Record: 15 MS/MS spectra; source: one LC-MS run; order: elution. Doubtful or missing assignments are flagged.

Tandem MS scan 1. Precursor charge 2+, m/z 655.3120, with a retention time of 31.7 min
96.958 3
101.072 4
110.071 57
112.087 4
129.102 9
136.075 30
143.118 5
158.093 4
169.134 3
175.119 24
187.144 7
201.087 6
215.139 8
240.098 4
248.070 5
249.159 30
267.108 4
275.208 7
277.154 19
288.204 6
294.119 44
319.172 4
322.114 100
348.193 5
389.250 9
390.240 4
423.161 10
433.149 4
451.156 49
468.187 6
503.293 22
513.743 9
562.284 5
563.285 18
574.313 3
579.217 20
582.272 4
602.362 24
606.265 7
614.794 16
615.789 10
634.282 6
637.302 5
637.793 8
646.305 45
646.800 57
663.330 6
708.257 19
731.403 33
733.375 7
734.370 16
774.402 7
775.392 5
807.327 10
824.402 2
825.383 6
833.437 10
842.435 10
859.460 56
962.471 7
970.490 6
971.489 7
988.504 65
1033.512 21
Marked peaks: 175.119 y1 | 288.204 y2 | 389.250 y3 | 503.293 y4 | 602.362 y5 | 731.403 y6 | 859.460 y7 | 988.504 y8 | 563.285 y9^2 | 322.114 b3 | 451.156 b4 | 579.217 b5 | 708.257 b6 | 807.327 b7 | 158.093 y1-NH3 | 842.435 y7-NH3 | 970.490 y8-H2O | 433.149 b4-H2O | 294.119 a3 | 423.161 a4 | 646.305 prec-H2O^2 | 646.800 prec-NH3^2 | 187.144 int. TL-CO | 215.139 int. TL | 267.108 int. HE | 101.072 immonium Q | 110.071 immonium H | 112.087 immonium R-NH3 | 971.489 y8-H2O+i
Best hit: SN(-17.03)HEQEVNTLR 75%
Precursor neutral mass: 1308.609 Da

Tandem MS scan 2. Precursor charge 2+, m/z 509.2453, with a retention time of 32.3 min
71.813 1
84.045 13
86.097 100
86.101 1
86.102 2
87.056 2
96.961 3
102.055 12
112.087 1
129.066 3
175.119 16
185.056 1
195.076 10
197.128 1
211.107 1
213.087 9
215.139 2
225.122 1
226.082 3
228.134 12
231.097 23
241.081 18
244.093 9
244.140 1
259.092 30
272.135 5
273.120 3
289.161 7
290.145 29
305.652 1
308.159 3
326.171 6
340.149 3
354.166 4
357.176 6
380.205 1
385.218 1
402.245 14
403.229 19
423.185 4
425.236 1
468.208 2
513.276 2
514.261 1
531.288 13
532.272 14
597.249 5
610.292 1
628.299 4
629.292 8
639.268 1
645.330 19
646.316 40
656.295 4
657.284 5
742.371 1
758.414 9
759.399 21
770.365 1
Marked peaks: 175.119 y1 | 290.145 y2 | 403.229 y3 | 532.272 y4 | 646.316 y5 | 759.399 y6 | 380.205 y6^2 | 259.092 b2 | 272.135 y2-H2O | 273.120 y2-NH3 | 385.218 y3-H2O | 514.261 y4-H2O | 628.299 y5-H2O | 629.292 y5-NH3 | 742.371 y6-NH3 | 241.081 b2-H2O | 354.166 b3-H2O | 468.208 b4-H2O | 597.249 b5-H2O | 102.055 a1 | 231.097 a2 | 226.082 int. NE-H2O | 228.134 int. IN | 244.093 int. NE | 357.176 int. EIN | 84.045 immonium E-H2O | 86.097 immonium L/I | 87.056 immonium N | 112.087 immonium R-NH3
Best hit: EEINELN(+0.98)R 90% / EEIN(+0.98)ELNR 5%
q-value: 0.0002
Precursor neutral mass: 1016.476 Da

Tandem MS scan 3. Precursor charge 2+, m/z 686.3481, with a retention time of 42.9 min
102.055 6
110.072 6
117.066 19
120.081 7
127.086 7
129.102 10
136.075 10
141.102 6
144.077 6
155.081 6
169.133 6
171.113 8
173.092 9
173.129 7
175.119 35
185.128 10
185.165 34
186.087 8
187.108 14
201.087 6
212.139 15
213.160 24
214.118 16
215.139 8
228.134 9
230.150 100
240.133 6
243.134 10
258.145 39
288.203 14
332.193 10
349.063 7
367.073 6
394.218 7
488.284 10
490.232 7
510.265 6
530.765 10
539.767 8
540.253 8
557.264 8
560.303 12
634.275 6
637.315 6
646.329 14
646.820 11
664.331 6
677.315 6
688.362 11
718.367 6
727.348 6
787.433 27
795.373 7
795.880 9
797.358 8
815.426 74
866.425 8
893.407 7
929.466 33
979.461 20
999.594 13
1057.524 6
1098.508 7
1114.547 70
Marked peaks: 175.119 y1 | 288.203 y2 | 488.284 y4 | 718.367 y6 | 815.426 y7 | 929.466 y8 | 1057.524 y9 | 1114.547 y10 | 258.145 b2 | 557.264 b5 | 240.133 b2-H2O | 117.066 a1 | 230.150 a2 | 171.113 int. LG | 173.092 int. EA-CO | 186.087 int. GQ | 201.087 int. EA | 215.139 int. EL-CO | 243.134 int. EL | 102.055 immonium E
Best hit: (+57.02)-SLGQNPTEAELR 45%
Precursor neutral mass: 1370.682 Da

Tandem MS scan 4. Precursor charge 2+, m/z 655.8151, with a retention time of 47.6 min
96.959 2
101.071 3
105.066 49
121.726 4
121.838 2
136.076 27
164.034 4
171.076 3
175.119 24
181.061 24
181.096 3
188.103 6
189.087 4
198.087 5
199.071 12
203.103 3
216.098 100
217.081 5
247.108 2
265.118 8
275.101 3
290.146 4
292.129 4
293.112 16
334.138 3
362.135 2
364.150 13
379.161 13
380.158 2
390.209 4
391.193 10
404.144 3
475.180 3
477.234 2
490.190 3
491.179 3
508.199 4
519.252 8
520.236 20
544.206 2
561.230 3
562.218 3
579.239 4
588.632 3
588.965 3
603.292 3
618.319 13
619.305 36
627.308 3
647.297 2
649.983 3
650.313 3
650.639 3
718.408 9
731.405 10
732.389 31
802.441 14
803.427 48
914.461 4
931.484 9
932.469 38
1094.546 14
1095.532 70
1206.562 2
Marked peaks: 175.119 y1 | 290.146 y2 | 391.193 y3 | 520.236 y4 | 619.305 y5 | 732.389 y6 | 803.427 y7 | 932.469 y8 | 1095.532 y9 | 216.098 b2 | 379.161 b3 | 508.199 b4 | 579.239 b5 | 914.461 y8-H2O | 1206.562 y10-NH3 | 603.292 y10-H2O^2 | 198.087 b2-H2O | 199.071 b2-NH3 | 362.135 b3-NH3 | 490.190 b4-H2O | 491.179 b4-NH3 | 561.230 b5-H2O | 562.218 b5-NH3 | 188.103 a2 | 647.297 prec-NH3^2 | 189.087 int. TN(+0.98)-CO | 217.081 int. TN(+0.98) | 265.118 int. YE-CO | 275.101 int. YE-H2O | 292.129 int. QY | 293.112 int. YE | 364.150 int. YEA | 477.234 int. YEAL | 101.071 immonium Q | 136.076 immonium Y
Best hit: SQYEALVETN(+0.98)R 99%
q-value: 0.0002
Precursor neutral mass: 1309.616 Da

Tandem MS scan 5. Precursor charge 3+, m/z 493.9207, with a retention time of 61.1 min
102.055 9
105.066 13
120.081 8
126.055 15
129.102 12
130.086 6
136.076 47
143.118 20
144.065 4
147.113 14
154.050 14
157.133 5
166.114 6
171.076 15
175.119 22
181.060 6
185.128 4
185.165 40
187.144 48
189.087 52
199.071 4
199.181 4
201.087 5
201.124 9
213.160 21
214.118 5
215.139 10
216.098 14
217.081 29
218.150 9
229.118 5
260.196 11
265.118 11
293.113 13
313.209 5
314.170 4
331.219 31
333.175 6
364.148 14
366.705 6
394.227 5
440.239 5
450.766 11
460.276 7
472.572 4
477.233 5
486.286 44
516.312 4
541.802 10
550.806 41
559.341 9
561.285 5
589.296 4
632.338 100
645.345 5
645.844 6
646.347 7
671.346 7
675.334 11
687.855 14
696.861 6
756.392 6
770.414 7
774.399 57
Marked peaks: 175.119 y1 | 331.219 y2 | 166.114 y2^2 | 394.227 y6^2 | 450.766 y7^2 | 486.286 y8^2 | 550.806 y9^2 | 632.338 y10^2 | 696.861 y11^2 | 217.081 b2 | 313.209 y2-H2O | 671.346 y5-NH3 | 770.414 y6-NH3 | 541.802 y9-H2O^2 | 687.855 y11-H2O^2 | 199.071 b2-H2O | 189.087 a2 | 157.133 int. AL-CO | 185.128 int. AL | 185.165 int. LV-CO | 201.087 int. EA | 201.124 int. VE-CO | 213.160 int. LV | 229.118 int. VE | 265.118 int. Q(+0.98)Y-CO | 293.113 int. Q(+0.98)Y | 314.170 int. EAL | 364.148 int. YEA | 477.233 int. YEAL | 102.055 immonium E | 136.076 immonium Y
Best hit: SQ(+0.98)YEALVEIN(+0.98)RR 98%
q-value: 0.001
Source protein: Keratin, type I cuticular Ha4 (KRT34, O76011)
Precursor neutral mass: 1478.740 Da

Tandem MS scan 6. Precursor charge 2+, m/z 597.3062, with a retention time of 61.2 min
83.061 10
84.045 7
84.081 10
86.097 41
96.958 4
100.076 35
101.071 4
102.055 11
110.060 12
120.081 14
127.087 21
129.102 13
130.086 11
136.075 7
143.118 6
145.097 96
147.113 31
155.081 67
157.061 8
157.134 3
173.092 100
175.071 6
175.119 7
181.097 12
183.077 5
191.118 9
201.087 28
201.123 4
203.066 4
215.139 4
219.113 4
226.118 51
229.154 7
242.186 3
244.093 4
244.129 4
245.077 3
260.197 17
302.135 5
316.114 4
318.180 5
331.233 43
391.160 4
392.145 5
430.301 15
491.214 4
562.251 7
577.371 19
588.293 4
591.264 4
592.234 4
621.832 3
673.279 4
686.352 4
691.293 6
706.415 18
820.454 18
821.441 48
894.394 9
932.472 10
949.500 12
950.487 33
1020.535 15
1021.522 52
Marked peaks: 147.113 y1 | 260.197 y2 | 331.233 y3 | 430.301 y4 | 577.371 y5 | 706.415 y6 | 821.441 y7 | 950.487 y8 | 1021.522 y9 | 173.092 b2 | 244.129 b3 | 129.102 y1-H2O | 130.086 y1-NH3 | 242.186 y2-H2O | 932.472 y8-H2O | 155.081 b2-H2O | 226.118 b3-H2O | 145.097 a2 | 183.077 int. AE-H2O | 201.087 int. AE | 245.077 int. EN(+0.98) | 302.135 int. TAE | 316.114 int. AEN(+0.98) | 318.180 int. FVA | 392.145 int. N(+0.98)EF | 491.214 int. N(+0.98)EFV | 84.045 immonium E-H2O | 84.081 immonium K-NH3 | 86.097 immonium L/I | 102.055 immonium E | 120.081 immonium F
Best hit: ATAEN(+0.98)EFVALK 99%
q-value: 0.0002
Precursor neutral mass: 1192.598 Da

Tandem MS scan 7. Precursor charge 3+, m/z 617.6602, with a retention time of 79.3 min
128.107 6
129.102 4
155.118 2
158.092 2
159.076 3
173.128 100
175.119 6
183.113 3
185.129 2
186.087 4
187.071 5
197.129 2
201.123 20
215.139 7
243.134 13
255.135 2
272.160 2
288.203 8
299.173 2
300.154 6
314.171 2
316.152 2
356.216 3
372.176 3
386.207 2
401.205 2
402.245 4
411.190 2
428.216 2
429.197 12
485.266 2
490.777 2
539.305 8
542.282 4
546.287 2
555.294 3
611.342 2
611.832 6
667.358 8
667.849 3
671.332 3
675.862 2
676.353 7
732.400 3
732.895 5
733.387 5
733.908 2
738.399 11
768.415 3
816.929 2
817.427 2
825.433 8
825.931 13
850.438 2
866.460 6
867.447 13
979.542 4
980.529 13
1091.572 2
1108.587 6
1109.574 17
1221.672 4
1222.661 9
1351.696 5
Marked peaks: 175.119 y1 | 288.203 y2 | 402.245 y3 | 539.305 y4 | 667.358 y5 | 738.399 y6 | 867.447 y7 | 980.529 y8 | 490.777 y8^2 | 1109.574 y9 | 555.294 y9^2 | 1222.661 y10 | 611.832 y10^2 | 1351.696 y11 | 676.353 y11^2 | 732.895 y12^2 | 768.415 y13^2 | 825.931 y14^2 | 201.123 b2 | 316.152 b3 | 158.092 y1-NH3 | 1091.572 y9-H2O | 546.287 y9-H2O^2 | 667.849 y11-NH3^2 | 816.929 y14-H2O^2 | 817.427 y14-NH3^2 | 866.460 y15-H2O^2 | 183.113 b2-H2O | 173.128 a2 | 159.076 int. N(+0.98)A-CO | 185.129 int. AL | 187.071 int. N(+0.98)A | 215.139 int. LE-CO | 243.134 int. LE | 300.154 int. N(+0.98)AL | 314.171 int. ALE | 372.176 int. EIE | 429.197 int. N(+0.98)ALE
Best hit: TVN(+0.98)ALEIELQ(+0.98)AQHNLR 95%
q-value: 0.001
Precursor neutral mass: 1849.959 Da

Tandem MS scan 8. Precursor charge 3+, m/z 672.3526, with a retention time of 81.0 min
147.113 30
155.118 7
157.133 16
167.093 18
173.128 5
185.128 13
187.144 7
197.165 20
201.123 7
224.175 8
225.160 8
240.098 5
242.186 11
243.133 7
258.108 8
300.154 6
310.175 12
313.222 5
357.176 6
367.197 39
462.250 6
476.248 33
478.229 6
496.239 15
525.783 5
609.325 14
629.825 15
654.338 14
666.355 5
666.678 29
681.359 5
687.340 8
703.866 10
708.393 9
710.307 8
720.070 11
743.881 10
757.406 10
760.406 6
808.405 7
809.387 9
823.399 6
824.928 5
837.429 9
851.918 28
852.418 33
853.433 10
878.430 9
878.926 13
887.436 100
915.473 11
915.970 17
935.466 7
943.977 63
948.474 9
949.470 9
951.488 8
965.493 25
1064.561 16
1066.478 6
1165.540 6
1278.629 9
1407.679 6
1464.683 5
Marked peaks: 147.113 y1 | 915.970 y15^2 | 951.488 y16^2 | 185.128 b2 | 823.399 b7 | 1278.629 b11 | 157.133 a2 | 666.355 prec-H2O^3 | 666.678 prec-NH3^3
Best hit: LASELDH(+57.02)VQEVLEGYKK 15% / LASELDHVQEVLE(+57.02)GYKK 5% / LASELDHVQEVLEGYK(+57.02)K 5%
Precursor neutral mass: 2014.036 Da

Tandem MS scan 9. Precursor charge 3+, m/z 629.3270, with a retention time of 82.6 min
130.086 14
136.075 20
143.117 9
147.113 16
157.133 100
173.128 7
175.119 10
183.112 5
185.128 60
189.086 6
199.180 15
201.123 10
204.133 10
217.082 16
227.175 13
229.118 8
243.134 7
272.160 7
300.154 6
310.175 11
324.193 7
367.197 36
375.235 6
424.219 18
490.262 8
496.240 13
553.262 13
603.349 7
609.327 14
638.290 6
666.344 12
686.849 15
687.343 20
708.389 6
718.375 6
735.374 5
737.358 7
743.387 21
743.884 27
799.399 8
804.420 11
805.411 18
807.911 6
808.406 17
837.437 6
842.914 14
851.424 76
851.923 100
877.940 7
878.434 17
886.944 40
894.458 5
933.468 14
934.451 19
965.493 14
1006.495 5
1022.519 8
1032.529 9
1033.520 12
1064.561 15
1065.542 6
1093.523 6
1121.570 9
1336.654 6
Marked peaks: nothing assigned
Best hit: unassigned
Precursor neutral mass: 1884.959 Da

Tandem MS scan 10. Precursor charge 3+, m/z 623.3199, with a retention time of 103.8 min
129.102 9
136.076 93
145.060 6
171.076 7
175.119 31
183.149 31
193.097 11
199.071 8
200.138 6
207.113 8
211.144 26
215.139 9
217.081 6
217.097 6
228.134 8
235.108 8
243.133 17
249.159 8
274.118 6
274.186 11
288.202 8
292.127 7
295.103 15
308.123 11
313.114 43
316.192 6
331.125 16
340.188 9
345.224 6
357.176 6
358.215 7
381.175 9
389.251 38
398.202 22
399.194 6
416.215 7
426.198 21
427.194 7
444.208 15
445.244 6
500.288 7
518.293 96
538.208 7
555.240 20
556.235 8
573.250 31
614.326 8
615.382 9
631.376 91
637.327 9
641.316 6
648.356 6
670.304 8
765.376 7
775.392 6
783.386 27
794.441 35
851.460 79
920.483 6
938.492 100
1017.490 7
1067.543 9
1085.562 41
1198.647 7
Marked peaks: 175.119 y1 | 288.202 y2 | 389.251 y3 | 518.293 y4 | 631.376 y5 | 316.192 y5^2 | 794.441 y6 | 851.460 y7 | 938.492 y8 | 1085.562 y9 | 1198.647 y10 | 648.356 y11^2 | 217.081 b2 | 331.125 b3 | 444.208 b4 | 573.250 b5 | 670.304 b6 | 783.386 b7 | 1017.490 b9 | 920.483 y8-H2O | 1067.543 y9-H2O | 199.071 b2-H2O | 313.114 b3-H2O | 426.198 b4-H2O | 555.240 b5-H2O | 765.376 b7-H2O | 416.215 a4 | 145.060 int. SG | 183.149 int. PL-CO | 200.138 int. NL-CO | 207.113 int. FS-CO | 211.144 int. PL | 215.139 int. TL | 217.097 int. FS-H2O | 228.134 int. NL | 235.108 int. FS | 243.133 int. LE | 274.118 int. FSG-H2O | 292.127 int. FSG | 308.123 int. SGY | 340.188 int. LEP | 357.176 int. NLE | 358.215 int. PLF | 445.244 int. PLFS | 136.076 immonium Y
Best hit: ESNLEPLFSGYIETLR 99%
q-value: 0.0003
Source protein: Keratin, type II cuticular Hb5 (KRT85, P78386)
Precursor neutral mass: 1866.938 Da

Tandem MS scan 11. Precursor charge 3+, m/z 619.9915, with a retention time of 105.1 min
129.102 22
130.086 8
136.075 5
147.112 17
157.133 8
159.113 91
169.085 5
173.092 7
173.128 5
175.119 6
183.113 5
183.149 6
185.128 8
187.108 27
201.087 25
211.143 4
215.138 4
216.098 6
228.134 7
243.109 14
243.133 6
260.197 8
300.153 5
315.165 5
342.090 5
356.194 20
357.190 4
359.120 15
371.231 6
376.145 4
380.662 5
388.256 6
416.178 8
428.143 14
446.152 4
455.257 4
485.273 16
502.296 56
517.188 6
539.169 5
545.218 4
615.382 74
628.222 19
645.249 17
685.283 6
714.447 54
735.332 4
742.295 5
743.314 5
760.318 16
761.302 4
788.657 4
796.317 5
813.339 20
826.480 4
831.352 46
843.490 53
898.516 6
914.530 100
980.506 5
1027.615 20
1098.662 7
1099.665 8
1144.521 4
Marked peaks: 147.112 y1 | 260.197 y2 | 388.256 y3 | 502.296 y4 | 615.382 y5 | 714.447 y6 | 843.490 y7 | 914.530 y8 | 1027.615 y9 | 1098.662 y10 | 187.108 b2 | 315.165 b3 | 545.218 b5 | 760.318 b7 | 831.352 b8 | 1144.521 b11 | 129.102 y1-H2O | 130.086 y1-NH3 | 371.231 y3-NH3 | 485.273 y4-NH3 | 826.480 y7-NH3 | 742.295 b7-H2O | 813.339 b8-H2O | 159.113 a2 | 157.133 int. AI-CO | 173.092 int. AE-CO | 185.128 int. AI | 201.087 int. AE | 216.098 int. SQ | 228.134 int. VQ | 243.109 int. NQ | 300.153 int. AEV | 356.194 int. LNQ | 359.120 int. QN(+0.98)D | 446.152 int. QN(+0.98)DS | 1099.665 y10+i
Best hit: SVQN(+0.98)DSQAIAEVLNQLK 90%
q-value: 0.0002
Source protein: Desmoplakin (DSP, P15924)
Precursor neutral mass: 1856.953 Da

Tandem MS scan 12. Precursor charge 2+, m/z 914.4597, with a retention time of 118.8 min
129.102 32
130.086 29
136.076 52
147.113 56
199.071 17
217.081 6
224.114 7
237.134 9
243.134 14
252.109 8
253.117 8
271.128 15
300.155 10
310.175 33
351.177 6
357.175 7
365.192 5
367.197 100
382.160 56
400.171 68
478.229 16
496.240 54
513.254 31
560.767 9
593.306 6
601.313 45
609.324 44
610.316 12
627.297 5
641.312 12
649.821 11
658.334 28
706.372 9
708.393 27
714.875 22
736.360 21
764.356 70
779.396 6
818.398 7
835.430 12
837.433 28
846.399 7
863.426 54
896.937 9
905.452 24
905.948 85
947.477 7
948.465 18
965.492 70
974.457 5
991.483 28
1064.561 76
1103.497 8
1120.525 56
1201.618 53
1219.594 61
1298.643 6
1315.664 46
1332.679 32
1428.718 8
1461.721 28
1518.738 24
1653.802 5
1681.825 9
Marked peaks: nothing assigned
Best hit: no reliable match
Precursor neutral mass: 1826.905 Da

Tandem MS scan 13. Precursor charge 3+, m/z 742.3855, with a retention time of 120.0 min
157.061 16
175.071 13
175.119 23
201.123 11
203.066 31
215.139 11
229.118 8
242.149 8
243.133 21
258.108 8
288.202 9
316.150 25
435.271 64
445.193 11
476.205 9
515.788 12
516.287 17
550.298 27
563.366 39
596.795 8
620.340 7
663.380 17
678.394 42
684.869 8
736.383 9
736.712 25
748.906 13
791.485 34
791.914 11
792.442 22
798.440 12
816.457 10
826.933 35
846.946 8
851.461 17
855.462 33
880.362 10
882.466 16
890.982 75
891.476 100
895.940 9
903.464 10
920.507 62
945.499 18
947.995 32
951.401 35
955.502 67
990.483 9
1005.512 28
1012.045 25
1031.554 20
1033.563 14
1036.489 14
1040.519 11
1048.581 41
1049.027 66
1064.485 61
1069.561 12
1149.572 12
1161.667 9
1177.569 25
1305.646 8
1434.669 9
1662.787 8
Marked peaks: nothing assigned
Best hit: no reliable match
Precursor neutral mass: 2224.135 Da

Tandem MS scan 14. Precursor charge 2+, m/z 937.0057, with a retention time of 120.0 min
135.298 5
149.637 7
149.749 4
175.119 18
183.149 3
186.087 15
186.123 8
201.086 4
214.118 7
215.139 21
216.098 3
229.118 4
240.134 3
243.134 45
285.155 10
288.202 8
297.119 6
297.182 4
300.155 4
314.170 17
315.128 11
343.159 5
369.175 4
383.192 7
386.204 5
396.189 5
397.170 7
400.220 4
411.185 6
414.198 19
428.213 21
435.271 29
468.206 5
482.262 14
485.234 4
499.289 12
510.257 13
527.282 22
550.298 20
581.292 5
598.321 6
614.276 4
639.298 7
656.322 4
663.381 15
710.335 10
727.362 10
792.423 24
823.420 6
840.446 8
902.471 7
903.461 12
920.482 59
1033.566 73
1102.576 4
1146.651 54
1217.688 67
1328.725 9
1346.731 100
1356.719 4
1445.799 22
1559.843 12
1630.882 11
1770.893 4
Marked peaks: 175.119 y1 | 288.202 y2 | 435.271 y3 | 550.298 y4 | 663.381 y5 | 792.423 y6 | 920.482 y7 | 1033.566 y8 | 1146.651 y9 | 1217.688 y10 | 1346.731 y11 | 1445.799 y12 | 1559.843 y13 | 1630.882 y14 | 243.134 b2 | 314.170 b3 | 428.213 b4 | 527.282 b5 | 656.322 b6 | 727.362 b7 | 840.446 b8 | 902.471 y7-H2O | 903.461 y7-NH3 | 1328.725 y11-H2O | 411.185 b4-NH3 | 510.257 b5-NH3 | 639.298 b6-NH3 | 710.335 b7-NH3 | 823.420 b8-NH3 | 215.139 a2 | 400.220 a4 | 499.289 a5 | 186.087 int. AN | 186.123 int. NV-CO | 201.086 int. EA | 214.118 int. NV | 229.118 int. VE | 285.155 int. ANV | 297.119 int. EAN-H2O | 300.155 int. VEA | 315.128 int. EAN | 343.159 int. NVE | 414.198 int. EANV
Best hit: LEANVEALIQEIDFLR 99%
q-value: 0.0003
Precursor neutral mass: 1871.997 Da

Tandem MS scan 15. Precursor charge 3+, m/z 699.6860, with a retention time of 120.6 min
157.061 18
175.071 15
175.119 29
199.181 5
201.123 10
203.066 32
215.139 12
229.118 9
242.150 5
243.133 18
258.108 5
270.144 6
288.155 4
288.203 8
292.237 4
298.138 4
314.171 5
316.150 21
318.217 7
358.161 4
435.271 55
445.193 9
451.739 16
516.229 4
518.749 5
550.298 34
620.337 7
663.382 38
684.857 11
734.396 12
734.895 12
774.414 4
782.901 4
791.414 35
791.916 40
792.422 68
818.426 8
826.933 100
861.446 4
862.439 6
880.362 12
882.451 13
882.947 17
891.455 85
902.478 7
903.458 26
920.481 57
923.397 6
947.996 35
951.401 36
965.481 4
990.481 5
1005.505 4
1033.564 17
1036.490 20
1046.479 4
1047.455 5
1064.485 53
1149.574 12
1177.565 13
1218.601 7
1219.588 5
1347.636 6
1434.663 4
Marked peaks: 175.119 y1 | 288.203 y2 | 435.271 y3 | 550.298 y4 | 663.382 y5 | 792.422 y6 | 920.481 y7 | 1033.564 y8 | 684.857 y11^2 | 734.396 y12^2 | 791.414 y13^2 | 826.933 y14^2 | 891.455 y15^2 | 947.996 y16^2 | 1005.505 y17^2 | 203.066 b2 | 316.150 b3 | 445.193 b4 | 516.229 b5 | 880.362 b8 | 951.401 b9 | 1064.485 b10 | 1177.565 b11 | 1434.663 b13 | 774.414 y6-H2O | 902.478 y7-H2O | 903.458 y7-NH3 | 451.739 y7-H2O^2 | 782.901 y13-NH3^2 | 818.426 y14-NH3^2 | 882.451 y15-H2O^2 | 882.947 y15-NH3^2 | 298.138 b3-H2O | 1046.479 b10-H2O | 1047.455 b10-NH3 | 175.071 a2 | 288.155 a3 | 1036.490 a10 | 1149.574 a11 | 201.123 int. DL-CO | 215.139 int. LE-CO | 229.118 int. DL | 242.150 int. IQ | 243.133 int. LE | 258.108 int. QE | 314.171 int. LEA | 358.161 int. DLE | 734.895 y12^2+i | 791.916 y13^2+i
Best hit: SDLEANVEALIQEIDFLR, carrying a sodium ion in place of a proton (+21.982 Da) at an undetermined site 90%
Precursor neutral mass: 2096.036 Da

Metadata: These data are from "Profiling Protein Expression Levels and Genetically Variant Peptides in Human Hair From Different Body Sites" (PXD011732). The analysed material came from Homo sapiens. Hair shafts were rinsed and heated overnight in sodium dodecanoate buffer with dithioerythritol, alkylated with iodoacetamide, and detergent was removed by ethyl acetate extraction; trypsin digestion; nanoLC-MS/MS on a Q Exactive Orbitrap. The peptides result from digestion with trypsin. For these measurements the instrument was Q Exactive and fragmentation was done by HCD.